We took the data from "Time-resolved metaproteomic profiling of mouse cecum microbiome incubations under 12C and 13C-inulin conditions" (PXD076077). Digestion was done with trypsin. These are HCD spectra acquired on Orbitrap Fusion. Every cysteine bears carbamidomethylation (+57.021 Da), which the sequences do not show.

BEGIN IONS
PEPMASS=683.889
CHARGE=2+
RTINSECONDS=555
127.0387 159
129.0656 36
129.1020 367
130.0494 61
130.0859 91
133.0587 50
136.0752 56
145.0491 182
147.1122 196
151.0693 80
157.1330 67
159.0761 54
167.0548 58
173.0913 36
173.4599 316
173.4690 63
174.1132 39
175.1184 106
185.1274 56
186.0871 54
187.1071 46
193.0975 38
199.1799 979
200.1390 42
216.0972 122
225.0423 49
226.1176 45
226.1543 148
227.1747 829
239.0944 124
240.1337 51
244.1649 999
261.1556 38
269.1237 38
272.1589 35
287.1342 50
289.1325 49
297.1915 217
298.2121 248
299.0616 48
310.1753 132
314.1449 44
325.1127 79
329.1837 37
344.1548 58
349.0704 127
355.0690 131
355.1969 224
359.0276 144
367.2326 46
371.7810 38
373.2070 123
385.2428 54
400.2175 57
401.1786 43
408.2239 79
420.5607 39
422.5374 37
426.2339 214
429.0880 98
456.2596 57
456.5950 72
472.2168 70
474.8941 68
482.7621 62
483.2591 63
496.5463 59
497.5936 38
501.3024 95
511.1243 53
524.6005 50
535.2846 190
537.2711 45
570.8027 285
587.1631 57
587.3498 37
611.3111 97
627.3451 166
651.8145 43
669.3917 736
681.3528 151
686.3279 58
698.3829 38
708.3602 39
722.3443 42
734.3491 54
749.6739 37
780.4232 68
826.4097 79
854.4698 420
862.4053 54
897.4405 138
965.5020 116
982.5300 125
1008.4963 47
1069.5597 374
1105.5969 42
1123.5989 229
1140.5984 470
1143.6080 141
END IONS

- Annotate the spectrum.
  147.11 is y1 | 244.16 is y2 | 373.21 is y3 | 501.30 is y4 | 669.39 is y6 | 854.47 is y8 | 982.53 is y9 | 1069.56 is y10 | 535.28 is y10++ | 1140.60 is y11 | 570.80 is y11++ | 627.35 is y12++ | 227.17 is b2 | 298.21 is b3 | 385.24 is b4 | 698.38 is b7 | 1123.60 is b11 | 129.10 is y1-H2O | 130.09 is y1-NH3 | 226.15 is y2-H2O | 355.20 is y3-H2O | 780.42 is y7-NH3 | 965.50 is y9-NH3 | 482.76 is y9-H2O++ | 483.26 is y9-NH3++ | 367.23 is b4-H2O | 681.35 is b7-NH3 | 1105.60 is b11-H2O | 199.18 is a2 | 157.13 is LA-CO internal | 159.08 is AS internal | 185.13 is LA internal | 186.09 is QG internal | 200.14 is AK internal | 216.10 is SQ internal | 226.12 is QP internal | 269.12 is ASQ-H2O internal | 272.16 is LAS internal | 287.13 is ASQ internal | 297.19 is PAK internal | 314.14 is QGQ internal | 329.18 is AKE internal | 344.15 is ASQG internal | 400.22 is LASQ internal | 401.18 is SQGQ internal | 426.23 is PAKE internal

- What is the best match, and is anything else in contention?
  ILASQGQPAKEPK
Assignment confidence: firm
Lower-ranked matches: none close

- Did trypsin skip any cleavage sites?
  Yes: after K10 (1 in all).